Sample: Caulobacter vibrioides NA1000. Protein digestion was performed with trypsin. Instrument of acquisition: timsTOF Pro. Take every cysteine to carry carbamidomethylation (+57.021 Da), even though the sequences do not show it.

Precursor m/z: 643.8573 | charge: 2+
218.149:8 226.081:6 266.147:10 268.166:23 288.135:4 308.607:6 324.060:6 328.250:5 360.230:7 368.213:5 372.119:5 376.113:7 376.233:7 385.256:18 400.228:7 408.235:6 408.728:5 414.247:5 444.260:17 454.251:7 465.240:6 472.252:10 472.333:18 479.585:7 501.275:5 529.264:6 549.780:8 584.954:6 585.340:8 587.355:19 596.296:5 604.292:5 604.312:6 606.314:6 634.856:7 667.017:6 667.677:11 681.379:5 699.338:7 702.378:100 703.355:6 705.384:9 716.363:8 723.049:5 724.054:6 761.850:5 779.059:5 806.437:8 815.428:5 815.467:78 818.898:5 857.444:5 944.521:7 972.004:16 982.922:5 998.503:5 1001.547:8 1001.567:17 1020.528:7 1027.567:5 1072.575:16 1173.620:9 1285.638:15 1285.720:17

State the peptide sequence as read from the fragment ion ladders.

The precursor has m/z 643.8573 and charge 2+, which gives a neutral mass of 1285.700 Da.

Reading from the C-terminal end, the y series starts at water plus a proton (19.018):
y ion 472.333: +453.315 = a stretch that the mass alone does not identify
y ion 587.355: +115.022 = D
y ion 702.378: +115.023 = possibly D
y ion 815.467: +113.089 = L/I
y ion 1001.547: +186.080 = W
y ion 1072.575: +71.028 = A
y ion 1173.620: +101.045 = T
Interval from the last y ion to the full peptide (MH+): 113.09 = L/I

Here is the b series, read from the N-terminus and starting from a proton (1.007):
b ion 472.252: +471.245 = a stretch that the mass alone does not identify
b ion 585.340: +113.088 = L/I

That gives LTAWL<115.023>D<453.315>; these steps do not settle the rest. Any L could be I.

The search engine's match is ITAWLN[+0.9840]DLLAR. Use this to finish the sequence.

115.023 = N[+0.9840] (calculated 115.027)
453.315 = LLAR (calculated 453.306)
Its calculated mass is 1285.703 Da, and the precursor gives 1285.700.

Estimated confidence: very strong, 99%
Peak identities: y4 = 472.333 | y5 = 587.355 | y6 = 702.378 | y7 = 815.467 | y7 2+ = 408.235 | y8 = 1001.547 | y8 2+ = 501.275 | y9 = 1072.575 | y10 = 1173.620 | b4 = 472.252 | b5 = 585.340 | b3-H2O = 268.166 | b4-H2O = 454.251 | a4 = 444.260 | precursor-H2O 2+ = 634.856